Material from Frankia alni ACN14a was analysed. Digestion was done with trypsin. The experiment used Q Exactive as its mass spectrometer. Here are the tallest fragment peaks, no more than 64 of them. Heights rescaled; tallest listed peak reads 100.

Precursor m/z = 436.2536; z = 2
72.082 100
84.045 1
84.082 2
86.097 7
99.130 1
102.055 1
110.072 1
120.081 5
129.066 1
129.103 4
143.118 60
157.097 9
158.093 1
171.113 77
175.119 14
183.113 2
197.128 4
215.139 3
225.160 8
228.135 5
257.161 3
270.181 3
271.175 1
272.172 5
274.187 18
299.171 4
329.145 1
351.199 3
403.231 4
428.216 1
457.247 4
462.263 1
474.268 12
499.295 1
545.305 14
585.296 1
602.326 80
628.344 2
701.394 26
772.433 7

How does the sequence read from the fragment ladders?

A precursor at m/z 436.2536 with charge 2+ means a neutral mass of 870.493 Da.

y ions read from the C-terminal end; the starting point is water plus a proton (19.018):
y1 175.119: +156.101 = R
y2 274.187: +99.068 = V
y3 403.231: +129.044 = E
y4 474.268: +71.037 = A
y5 545.305: +71.037 = A
y6 602.326: +57.021 = G
y7 701.394: +99.068 = V
y8 772.433: +71.039 = A
The last y ion falls 99.07 short of MH+, which corresponds to V

b ions: N-terminus first, starting mass one proton (1.007):
b2 171.113: +170.106 = possibly A + V, or G + L/I
b3 270.181: +99.068 = V

Record: peptide VAVGAAEVR, matched; mass 870.492 Da, calculated.

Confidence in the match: very strong, 99%
Peaks accounted for:
72.082 immonium V
84.045 immonium E-H2O
102.055 immonium E
129.066 int. GA
129.103 int. VG-CO
143.118 a2
157.097 int. VG
158.093 y1-NH3
171.113 b2
175.119 y1
228.135 int. AVG
257.161 y2-NH3
270.181 b3
274.187 y2
299.171 int. AVGA
329.145 int. GAAE
351.199 y7++
403.231 y3
474.268 y4
545.305 y5
585.296 y6-NH3
602.326 y6
701.394 y7
772.433 y8